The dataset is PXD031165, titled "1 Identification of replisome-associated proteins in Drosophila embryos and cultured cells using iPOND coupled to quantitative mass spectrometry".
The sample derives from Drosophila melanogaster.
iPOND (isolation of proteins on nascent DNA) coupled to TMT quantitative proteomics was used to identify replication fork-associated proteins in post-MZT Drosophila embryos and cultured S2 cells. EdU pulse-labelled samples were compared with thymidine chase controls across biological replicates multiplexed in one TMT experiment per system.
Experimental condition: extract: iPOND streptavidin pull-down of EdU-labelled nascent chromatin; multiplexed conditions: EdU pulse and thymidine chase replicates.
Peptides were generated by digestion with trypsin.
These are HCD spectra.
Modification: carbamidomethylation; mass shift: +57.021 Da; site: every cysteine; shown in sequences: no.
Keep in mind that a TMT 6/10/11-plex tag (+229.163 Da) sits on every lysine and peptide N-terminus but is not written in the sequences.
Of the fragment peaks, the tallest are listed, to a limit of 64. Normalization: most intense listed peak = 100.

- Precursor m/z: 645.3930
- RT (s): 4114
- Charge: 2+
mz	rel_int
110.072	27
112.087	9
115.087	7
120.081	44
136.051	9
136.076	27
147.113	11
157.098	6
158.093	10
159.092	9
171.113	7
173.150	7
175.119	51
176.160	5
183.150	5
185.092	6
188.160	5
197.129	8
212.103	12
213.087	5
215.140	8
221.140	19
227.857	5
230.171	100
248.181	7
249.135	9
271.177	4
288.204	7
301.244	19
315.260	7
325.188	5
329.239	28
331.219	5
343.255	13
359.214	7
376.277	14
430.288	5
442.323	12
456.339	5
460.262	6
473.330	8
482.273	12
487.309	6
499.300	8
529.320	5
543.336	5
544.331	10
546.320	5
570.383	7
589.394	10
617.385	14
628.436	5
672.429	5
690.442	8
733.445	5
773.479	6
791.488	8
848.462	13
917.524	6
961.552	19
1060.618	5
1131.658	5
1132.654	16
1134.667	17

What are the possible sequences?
{"VIFTTPNLR": "99%"}

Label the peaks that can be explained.
immonium R-NH3 112.087
immonium F 120.081
y1-NH3 158.093
y1 175.119
tag ion 230.171
y2-NH3 271.177
y2 288.204
a1 301.244
int. PNL 325.188
b1 329.239
b2 442.323
y4-NH3 482.273
y4 499.300
b3 589.394
b4-H2O 672.429
b4 690.442
b5-H2O 773.479
b5 791.488
y7 848.462
y8 961.552

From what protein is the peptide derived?
E3 ubiquitin-protein ligase UBR1 (Ubr1, Q9VX91), residues 1155 to 1163.